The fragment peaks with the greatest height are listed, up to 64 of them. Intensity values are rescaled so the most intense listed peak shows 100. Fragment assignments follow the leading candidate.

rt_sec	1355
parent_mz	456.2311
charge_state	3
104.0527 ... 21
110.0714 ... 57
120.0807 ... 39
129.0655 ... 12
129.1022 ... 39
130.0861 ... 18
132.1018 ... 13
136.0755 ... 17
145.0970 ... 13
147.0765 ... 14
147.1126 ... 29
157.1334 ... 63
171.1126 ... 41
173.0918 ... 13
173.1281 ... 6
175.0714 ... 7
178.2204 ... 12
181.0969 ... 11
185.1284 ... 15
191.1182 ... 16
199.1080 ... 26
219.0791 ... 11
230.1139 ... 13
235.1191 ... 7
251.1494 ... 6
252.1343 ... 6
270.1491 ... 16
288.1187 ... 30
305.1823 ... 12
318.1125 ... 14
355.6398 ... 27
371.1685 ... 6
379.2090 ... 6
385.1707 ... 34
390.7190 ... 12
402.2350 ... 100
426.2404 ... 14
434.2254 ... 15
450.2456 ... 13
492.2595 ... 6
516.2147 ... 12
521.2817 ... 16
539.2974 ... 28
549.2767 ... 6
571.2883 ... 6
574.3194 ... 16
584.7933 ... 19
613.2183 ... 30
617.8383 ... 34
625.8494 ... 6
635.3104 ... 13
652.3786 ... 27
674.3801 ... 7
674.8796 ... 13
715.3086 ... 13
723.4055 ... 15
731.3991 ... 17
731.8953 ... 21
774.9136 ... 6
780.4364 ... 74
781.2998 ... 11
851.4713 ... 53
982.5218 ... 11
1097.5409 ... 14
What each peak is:
y4	402.2350
y8	780.4364
int AL-CO	157.1334
imm. H	110.0714
y9	851.4713
a2	171.1126
y1-H2O	129.1022
b4	385.1707
int TAD	288.1187
y1	147.1126
y5	539.2974
y6	652.3786
b2	199.1080
imm. M	104.0527
y12++	584.7933
y1-NH3	130.0861
y5-H2O	521.2817
b3	270.1491
int AL	185.1284
y7	723.4055
y9++	426.2404
y11	1097.5409
int ADM	318.1125
int TA-CO	145.0970
y13++	635.3104
int TA	173.0918
b8	715.3086
b5	516.2147
y8++	390.7190
int AG	129.0655
y3	305.1823
b2-H2O	181.0969
y10	982.5218
int HP	235.1191
y11++	549.2767
int GALH	379.2090
int LH	251.1494
b3-H2O	252.1343
Proposed peptide: PTADMAGALHPSAK, probability 99%
Precursor mass error: +0.3 ppm | Cleavages seen: 12 of 13 | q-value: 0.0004 | Cleavage: one end was not made by the enzyme

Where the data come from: The sample: run type: standard; material: synthetic tryptic peptide pool. Mass spectrometer Orbitrap Fusion ETD, fragmentation HCD. Sample: chemically synthesised peptides.